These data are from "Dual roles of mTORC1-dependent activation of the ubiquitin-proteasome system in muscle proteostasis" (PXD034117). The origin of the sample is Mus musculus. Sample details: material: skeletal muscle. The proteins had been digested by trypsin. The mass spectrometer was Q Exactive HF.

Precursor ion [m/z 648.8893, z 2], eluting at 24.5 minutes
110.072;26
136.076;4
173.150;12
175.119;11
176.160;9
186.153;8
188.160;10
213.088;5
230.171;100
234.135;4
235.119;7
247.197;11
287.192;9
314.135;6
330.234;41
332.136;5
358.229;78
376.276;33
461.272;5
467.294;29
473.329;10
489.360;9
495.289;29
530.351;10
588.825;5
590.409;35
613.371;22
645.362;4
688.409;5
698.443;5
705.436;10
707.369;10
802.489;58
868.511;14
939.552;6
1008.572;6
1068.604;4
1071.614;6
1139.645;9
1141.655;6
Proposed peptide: (+229.16)-QHPDTLK(+229.16)
How sure: 0.50
Could also be: (+229.16)-QHPDTIK(+229.16) (confidence 0.50)
Peak annotations (best match): 376.276 y1 +K(+229.16); 489.360 y2 +L; 590.409 y3 +T; 705.436 y4 +D; 802.489 y5 +P; 939.552 y6 +H; 358.229 b1 +(+229.16)-Q; 495.289 b2 +H; 707.369 b4 +PD; 688.409 y4-17; 461.272 y6-18(2+); 330.234 a1; 467.294 a2; 213.088 PD internal; 235.119 HP internal; 314.135 PDT internal; 110.072 Imm-H; 230.171 intact tag